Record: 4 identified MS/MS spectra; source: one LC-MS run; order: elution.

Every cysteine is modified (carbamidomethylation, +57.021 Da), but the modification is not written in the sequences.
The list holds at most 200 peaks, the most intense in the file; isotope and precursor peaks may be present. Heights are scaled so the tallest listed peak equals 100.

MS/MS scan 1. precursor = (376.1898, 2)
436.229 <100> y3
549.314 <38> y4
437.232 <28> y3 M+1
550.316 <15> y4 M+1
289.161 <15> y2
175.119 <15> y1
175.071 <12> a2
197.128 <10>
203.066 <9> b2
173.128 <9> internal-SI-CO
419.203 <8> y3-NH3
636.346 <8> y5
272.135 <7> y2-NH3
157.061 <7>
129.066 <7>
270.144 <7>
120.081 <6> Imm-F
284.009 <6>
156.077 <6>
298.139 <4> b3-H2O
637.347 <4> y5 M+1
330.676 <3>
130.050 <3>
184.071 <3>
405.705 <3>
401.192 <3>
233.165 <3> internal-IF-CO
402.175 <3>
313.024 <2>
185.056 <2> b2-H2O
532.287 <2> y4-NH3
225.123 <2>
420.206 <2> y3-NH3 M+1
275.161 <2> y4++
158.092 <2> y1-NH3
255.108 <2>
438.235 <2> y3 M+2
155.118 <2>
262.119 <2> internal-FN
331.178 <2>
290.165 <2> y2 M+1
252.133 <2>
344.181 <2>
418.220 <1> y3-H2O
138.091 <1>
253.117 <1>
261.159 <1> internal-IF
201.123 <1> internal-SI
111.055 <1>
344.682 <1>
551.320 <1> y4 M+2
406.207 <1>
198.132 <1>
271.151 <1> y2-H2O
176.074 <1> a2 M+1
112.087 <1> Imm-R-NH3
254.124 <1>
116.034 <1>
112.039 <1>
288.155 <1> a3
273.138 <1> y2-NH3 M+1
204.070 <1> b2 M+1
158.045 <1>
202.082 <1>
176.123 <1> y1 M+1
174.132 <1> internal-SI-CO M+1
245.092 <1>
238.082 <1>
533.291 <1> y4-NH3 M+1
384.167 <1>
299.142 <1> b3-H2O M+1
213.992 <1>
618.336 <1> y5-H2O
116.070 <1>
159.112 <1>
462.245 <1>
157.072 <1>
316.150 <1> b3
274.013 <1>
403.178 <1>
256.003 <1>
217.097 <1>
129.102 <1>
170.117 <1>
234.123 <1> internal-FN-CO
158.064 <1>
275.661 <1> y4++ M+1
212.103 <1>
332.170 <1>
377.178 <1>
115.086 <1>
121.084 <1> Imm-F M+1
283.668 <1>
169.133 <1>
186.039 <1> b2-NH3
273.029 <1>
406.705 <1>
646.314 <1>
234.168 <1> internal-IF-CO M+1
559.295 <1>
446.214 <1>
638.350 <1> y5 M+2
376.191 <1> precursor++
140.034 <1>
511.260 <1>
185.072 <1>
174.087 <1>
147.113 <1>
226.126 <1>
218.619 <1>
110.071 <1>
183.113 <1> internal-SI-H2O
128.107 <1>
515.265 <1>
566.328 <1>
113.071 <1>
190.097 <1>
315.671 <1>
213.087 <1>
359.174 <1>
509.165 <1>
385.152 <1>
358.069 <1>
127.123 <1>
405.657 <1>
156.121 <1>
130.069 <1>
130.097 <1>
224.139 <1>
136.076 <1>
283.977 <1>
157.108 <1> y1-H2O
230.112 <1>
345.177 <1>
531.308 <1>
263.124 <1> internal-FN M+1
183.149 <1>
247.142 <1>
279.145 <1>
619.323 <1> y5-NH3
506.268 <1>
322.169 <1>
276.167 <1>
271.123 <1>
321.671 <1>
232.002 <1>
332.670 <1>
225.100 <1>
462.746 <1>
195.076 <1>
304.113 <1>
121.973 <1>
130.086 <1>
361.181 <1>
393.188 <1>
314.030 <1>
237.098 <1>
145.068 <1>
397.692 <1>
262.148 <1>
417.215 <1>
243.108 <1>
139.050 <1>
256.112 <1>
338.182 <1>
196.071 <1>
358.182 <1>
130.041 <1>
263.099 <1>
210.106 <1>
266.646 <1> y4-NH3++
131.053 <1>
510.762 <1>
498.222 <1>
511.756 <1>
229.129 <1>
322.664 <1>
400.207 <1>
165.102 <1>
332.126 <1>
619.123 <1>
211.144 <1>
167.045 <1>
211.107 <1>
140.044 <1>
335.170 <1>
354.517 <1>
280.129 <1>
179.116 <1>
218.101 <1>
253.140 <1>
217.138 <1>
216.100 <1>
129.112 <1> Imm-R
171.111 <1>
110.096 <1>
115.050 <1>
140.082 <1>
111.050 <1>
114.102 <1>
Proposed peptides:
1. N[Deamidated]SIFNR (confidence 0.98)
Cleavages seen: 5 of 5

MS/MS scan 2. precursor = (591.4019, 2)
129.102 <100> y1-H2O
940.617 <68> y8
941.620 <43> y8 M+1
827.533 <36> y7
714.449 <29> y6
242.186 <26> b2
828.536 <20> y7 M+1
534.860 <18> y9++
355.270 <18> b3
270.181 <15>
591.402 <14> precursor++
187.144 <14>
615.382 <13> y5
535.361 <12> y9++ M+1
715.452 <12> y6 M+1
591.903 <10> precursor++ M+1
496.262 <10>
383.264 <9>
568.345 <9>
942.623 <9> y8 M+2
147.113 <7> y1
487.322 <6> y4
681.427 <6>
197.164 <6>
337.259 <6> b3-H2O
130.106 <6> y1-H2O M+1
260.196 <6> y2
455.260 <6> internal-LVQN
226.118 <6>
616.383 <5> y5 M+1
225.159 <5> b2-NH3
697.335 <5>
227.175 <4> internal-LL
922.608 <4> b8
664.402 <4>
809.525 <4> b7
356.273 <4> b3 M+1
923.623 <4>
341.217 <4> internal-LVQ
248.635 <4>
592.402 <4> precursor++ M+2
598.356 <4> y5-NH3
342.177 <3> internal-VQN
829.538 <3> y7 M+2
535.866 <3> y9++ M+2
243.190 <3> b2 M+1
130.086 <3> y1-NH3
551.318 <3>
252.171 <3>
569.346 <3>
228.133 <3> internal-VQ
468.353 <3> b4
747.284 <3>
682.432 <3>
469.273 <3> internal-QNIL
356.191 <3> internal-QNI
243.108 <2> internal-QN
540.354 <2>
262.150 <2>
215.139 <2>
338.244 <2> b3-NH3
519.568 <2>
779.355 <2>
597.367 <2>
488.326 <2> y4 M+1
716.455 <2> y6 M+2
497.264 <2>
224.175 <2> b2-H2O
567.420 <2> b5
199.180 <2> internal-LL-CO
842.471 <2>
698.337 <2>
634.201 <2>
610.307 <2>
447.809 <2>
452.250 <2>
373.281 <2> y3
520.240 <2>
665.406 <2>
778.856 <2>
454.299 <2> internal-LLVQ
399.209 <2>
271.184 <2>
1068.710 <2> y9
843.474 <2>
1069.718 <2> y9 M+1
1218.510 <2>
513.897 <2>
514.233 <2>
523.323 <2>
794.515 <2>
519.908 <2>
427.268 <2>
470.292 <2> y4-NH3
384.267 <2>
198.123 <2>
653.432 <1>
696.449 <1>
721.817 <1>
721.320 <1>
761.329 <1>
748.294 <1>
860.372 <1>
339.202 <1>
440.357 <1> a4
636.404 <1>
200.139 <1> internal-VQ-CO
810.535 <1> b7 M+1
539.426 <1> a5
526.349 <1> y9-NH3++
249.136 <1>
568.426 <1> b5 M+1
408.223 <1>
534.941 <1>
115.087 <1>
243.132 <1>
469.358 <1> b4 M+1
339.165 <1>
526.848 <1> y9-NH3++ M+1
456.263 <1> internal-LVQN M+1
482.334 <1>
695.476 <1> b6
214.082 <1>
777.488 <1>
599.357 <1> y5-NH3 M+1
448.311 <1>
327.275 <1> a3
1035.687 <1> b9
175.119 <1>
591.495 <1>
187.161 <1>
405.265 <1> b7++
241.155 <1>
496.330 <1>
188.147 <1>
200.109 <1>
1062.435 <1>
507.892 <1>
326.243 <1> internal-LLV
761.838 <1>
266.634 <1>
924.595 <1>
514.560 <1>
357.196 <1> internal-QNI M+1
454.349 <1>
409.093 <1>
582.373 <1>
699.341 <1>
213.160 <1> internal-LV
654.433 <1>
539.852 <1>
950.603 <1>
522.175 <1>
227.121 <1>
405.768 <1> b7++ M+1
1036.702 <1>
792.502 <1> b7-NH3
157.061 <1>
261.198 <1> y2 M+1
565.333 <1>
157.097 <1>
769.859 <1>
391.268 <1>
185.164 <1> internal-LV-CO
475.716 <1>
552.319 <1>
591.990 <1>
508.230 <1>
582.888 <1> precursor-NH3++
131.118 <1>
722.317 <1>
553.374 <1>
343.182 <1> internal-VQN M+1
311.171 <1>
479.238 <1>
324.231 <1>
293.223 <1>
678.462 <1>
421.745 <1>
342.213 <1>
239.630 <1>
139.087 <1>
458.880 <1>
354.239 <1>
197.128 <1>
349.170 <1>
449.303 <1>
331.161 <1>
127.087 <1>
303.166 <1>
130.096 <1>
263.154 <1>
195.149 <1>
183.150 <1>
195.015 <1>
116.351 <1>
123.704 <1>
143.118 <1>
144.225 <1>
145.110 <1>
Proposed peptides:
1. LKLLVQNILK (confidence 0.99)
Cleavages seen: 9 of 9

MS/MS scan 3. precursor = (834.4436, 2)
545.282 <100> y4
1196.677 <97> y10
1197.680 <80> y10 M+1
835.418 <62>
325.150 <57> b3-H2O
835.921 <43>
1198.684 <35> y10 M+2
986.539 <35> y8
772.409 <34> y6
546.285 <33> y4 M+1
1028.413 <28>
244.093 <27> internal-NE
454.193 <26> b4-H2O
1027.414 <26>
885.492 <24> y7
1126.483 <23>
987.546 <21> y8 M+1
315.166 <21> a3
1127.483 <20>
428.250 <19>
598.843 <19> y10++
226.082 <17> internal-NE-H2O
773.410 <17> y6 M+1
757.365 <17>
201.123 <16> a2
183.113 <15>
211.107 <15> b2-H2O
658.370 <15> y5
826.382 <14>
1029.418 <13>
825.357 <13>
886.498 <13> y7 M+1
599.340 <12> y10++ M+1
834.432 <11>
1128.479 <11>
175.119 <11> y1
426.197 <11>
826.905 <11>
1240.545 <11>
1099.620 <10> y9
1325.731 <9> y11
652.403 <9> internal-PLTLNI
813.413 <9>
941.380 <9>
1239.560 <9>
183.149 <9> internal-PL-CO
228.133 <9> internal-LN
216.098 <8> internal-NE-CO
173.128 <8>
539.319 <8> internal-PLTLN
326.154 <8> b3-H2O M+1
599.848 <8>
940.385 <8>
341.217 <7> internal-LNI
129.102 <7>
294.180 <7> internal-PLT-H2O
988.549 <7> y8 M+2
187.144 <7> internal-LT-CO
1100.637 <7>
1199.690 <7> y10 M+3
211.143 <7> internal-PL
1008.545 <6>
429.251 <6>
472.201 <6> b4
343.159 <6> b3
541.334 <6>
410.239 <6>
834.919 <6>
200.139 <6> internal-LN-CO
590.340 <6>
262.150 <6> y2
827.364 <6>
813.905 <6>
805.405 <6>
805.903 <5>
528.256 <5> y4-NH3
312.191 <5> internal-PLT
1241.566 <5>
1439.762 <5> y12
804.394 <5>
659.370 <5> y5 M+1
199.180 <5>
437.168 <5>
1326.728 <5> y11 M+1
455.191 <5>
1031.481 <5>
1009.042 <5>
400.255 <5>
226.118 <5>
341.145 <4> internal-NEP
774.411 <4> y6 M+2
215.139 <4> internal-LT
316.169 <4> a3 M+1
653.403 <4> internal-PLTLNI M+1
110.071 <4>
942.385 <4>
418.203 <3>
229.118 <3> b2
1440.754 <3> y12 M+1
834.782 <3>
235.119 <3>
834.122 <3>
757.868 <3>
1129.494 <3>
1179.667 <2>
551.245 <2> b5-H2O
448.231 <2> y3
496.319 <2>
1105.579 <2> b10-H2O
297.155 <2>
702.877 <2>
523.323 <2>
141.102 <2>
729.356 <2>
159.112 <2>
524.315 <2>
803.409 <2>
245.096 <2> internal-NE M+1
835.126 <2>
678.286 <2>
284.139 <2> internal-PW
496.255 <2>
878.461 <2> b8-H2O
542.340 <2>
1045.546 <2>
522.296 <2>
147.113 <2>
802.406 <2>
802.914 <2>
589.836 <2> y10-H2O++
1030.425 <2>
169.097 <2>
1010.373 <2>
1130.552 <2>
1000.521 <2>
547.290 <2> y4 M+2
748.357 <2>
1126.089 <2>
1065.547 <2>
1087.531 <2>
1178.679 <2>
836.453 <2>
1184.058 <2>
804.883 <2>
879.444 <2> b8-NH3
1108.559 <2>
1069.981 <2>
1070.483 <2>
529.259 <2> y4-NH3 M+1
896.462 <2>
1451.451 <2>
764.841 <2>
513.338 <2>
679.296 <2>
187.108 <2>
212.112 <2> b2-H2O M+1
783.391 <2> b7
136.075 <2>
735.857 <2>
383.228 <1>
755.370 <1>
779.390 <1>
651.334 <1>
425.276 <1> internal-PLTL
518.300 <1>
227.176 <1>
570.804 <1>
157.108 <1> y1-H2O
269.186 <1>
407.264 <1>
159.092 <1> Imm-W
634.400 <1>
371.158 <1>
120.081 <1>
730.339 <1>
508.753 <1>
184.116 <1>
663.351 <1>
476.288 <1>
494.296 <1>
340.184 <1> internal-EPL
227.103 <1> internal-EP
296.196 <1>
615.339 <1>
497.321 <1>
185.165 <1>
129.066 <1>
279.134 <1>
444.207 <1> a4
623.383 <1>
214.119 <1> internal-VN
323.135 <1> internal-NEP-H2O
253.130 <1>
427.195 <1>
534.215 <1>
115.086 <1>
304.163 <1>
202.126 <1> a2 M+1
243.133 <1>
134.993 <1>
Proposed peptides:
1. [Acetyl]-SVNEPLTLNIPWSR (confidence 0.99)
Cleavages seen: 12 of 13

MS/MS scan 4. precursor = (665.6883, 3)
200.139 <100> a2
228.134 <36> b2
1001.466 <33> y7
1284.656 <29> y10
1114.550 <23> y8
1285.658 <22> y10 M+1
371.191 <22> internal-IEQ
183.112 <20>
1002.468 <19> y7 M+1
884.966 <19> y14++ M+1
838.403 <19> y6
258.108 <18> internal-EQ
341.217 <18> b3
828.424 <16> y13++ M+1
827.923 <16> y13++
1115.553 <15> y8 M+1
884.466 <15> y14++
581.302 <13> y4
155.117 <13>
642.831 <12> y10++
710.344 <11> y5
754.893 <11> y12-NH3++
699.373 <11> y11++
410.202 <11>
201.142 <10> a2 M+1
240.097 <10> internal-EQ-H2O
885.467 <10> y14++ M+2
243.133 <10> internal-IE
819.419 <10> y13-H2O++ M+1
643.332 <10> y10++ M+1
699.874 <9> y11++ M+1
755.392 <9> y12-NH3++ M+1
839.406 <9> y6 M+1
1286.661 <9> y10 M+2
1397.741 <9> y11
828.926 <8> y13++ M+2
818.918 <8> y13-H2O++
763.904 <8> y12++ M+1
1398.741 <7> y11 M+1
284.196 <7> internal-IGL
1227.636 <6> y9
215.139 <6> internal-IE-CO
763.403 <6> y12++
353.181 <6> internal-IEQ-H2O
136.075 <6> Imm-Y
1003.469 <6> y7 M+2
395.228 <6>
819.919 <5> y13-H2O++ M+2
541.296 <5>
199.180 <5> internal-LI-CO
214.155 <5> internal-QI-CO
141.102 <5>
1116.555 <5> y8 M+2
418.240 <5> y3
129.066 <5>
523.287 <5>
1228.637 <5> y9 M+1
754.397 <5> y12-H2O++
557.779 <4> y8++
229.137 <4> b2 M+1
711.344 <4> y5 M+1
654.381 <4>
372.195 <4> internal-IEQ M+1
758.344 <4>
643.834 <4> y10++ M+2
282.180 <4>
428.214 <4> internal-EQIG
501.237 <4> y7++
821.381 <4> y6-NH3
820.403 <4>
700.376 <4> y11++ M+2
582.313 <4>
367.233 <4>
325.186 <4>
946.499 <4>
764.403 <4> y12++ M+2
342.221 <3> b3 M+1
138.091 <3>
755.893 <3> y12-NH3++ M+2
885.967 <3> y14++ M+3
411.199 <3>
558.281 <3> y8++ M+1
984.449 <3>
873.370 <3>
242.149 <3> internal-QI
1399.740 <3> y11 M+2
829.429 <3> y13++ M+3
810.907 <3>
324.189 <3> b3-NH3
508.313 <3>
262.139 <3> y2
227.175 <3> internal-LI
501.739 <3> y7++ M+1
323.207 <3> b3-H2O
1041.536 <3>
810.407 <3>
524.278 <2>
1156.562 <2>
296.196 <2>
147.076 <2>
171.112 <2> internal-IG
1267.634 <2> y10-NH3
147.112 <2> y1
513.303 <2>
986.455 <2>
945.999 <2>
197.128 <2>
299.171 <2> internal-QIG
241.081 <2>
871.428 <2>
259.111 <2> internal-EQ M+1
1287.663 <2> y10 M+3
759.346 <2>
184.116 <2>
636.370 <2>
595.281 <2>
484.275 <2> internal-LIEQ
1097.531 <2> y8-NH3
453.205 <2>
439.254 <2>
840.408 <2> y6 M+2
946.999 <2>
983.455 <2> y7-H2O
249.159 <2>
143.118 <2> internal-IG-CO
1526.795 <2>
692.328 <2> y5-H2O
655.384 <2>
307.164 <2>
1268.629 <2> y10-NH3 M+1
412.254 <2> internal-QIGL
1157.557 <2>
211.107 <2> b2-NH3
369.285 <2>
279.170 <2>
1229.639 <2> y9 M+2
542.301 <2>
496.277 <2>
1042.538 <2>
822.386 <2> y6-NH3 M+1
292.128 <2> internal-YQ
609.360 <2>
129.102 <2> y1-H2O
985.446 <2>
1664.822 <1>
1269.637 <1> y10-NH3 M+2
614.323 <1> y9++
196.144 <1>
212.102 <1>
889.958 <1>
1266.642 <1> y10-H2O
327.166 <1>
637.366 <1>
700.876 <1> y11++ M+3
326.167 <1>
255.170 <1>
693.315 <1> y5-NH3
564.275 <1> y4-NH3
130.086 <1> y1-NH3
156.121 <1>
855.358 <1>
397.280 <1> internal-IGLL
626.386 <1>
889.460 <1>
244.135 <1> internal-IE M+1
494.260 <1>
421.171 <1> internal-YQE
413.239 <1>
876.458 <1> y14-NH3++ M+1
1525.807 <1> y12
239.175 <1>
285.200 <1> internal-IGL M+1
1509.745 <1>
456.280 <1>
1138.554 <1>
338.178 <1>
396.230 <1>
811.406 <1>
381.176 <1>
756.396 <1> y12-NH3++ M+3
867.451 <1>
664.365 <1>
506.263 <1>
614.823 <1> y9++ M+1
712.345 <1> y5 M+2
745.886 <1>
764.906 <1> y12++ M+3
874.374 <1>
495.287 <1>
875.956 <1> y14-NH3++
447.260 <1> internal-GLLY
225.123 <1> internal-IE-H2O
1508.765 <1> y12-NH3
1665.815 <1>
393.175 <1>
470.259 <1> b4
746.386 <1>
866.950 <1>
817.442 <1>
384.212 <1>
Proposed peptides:
1. NLIEQIGLLYQEYRDK (confidence 0.99)
Cleavages seen: 14 of 15

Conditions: The biological source of the sample is Homo sapiens. The digesting enzyme was trypsin. The fragmentation method was HCD.